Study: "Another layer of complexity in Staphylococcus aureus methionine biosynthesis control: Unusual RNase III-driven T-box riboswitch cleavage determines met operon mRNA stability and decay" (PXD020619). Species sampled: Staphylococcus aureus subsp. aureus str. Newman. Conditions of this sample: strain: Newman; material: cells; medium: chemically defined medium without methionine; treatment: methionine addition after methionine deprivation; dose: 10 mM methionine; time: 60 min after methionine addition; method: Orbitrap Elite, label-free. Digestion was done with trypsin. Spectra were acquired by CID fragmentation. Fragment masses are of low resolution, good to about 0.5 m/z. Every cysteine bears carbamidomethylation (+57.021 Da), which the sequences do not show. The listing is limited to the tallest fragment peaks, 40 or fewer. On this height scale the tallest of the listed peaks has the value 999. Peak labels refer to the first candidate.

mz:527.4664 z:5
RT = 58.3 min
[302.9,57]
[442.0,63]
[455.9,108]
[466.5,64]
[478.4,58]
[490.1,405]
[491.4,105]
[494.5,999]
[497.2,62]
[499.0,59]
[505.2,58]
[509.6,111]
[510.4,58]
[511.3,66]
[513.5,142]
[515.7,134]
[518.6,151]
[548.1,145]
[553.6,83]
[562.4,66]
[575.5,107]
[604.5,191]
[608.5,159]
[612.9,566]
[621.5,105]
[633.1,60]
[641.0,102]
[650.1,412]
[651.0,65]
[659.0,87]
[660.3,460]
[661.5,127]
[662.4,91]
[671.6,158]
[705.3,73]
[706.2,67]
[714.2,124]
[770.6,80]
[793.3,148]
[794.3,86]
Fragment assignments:
494.5	y4
513.5	y8++
650.1	y11++ +GSE
770.6	y13++ +IQ
575.5	y15+++ +AI
660.3	b6
455.9	b8++ +IH
491.4	b9++ +A
548.1	b10++ +I
604.5	b11++ +I
671.6	b18+++
621.5	y10++ or y16+++
714.2	y12++ or b19+++
661.5	b6 isotope
Possible identities:
  SVSDRDIHAIIQGSEHEHQALYK, 0.90
Monoisotopic mass: 2632.2994 Da | Bonds covered: 9 of 22 | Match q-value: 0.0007 | Neutral mass: 2632.296 Da | Residues the ladder does not order: S1-D6, I7-H8, G13-E15, H16-H18, A20-K23